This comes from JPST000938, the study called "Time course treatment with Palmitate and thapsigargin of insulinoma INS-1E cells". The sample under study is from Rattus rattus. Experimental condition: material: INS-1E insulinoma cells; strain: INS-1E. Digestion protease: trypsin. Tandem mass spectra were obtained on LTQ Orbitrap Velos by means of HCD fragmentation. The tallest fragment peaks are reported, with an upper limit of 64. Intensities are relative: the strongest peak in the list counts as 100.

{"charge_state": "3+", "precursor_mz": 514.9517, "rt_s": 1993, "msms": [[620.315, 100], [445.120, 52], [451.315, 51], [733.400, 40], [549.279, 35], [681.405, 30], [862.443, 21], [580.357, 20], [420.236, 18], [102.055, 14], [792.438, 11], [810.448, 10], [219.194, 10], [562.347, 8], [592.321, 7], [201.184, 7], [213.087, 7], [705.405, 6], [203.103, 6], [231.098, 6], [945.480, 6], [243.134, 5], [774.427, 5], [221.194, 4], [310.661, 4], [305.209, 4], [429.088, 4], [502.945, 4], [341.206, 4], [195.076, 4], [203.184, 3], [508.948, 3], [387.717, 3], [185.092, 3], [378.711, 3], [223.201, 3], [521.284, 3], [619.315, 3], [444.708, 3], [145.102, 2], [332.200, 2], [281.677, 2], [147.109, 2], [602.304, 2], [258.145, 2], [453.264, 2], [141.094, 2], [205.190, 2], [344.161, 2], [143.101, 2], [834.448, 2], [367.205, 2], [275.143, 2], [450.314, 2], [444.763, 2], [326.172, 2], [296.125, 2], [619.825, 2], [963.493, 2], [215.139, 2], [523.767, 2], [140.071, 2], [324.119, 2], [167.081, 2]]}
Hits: {"[iTRAQ8plex]-DEALETEK[iTRAQ8plex]": "99%"}
Elemental formula: C52[13C]14H111N15[15N]2O24 | Theoretical neutral mass: 1541.8398 Da | Share of listed intensity explained: 74% | Bond coverage: 7 of 7 | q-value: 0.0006 | Neutral mass: 1541.833 Da
Fragment matches:
m/z 102.055: immonium E
m/z 203.103: internal ET-28
m/z 213.087: internal ET-18
m/z 215.139: internal LE-28
m/z 231.098: internal ET
m/z 243.134: internal LE
m/z 281.677: y2-18^2
m/z 305.209: cleaved tag
m/z 332.200: y3-18^2
m/z 341.206: y3^2
m/z 420.236: b1
m/z 451.315: y1
m/z 453.264: y5-18^2
m/z 508.948: precursor-18^3
m/z 521.284: a2
m/z 549.279: b2
m/z 562.347: y2-18
m/z 580.357: y2
m/z 592.321: a3
m/z 602.304: b3-18
m/z 620.315: b3
m/z 681.405: y3
m/z 705.405: a4
m/z 733.400: b4
m/z 792.438: y4-18
m/z 810.448: y4
m/z 834.448: a5
m/z 862.443: b5
m/z 945.480: b6-18
m/z 963.493: b6